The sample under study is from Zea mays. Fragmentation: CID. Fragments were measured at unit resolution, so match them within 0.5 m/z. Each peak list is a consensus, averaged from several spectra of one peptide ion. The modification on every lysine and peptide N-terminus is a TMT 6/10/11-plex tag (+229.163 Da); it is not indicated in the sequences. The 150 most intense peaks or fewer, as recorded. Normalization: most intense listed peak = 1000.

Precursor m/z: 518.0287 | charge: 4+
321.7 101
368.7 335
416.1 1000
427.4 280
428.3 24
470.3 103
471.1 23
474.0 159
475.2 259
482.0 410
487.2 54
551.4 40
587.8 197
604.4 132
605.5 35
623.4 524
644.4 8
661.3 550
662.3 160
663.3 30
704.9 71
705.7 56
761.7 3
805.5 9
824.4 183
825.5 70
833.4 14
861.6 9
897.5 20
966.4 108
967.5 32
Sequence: HKEHIAAYGEGNER
Probability: 99%
Modifications: only the fixed ones; Formula: C84[13C]8H143N25[15N]2O27; Monoisotopic mass: 2068.0856 Da; Matched intensity: 74%; Cleavages seen: 8 of 13
Peak assignments: 416.1: b7^3+; 661.3: y6; 623.4: b7^2+; 427.4: b3^2+; 475.2: y4; 587.8: b6^2+; 824.4: y7; 662.3: y6 isotope; 604.4: y5; 966.4: y9; 470.3: b8^3+; 704.9: b8^2+; 551.4: b11^3+; 605.5: y5 isotope; 967.5: y9 isotope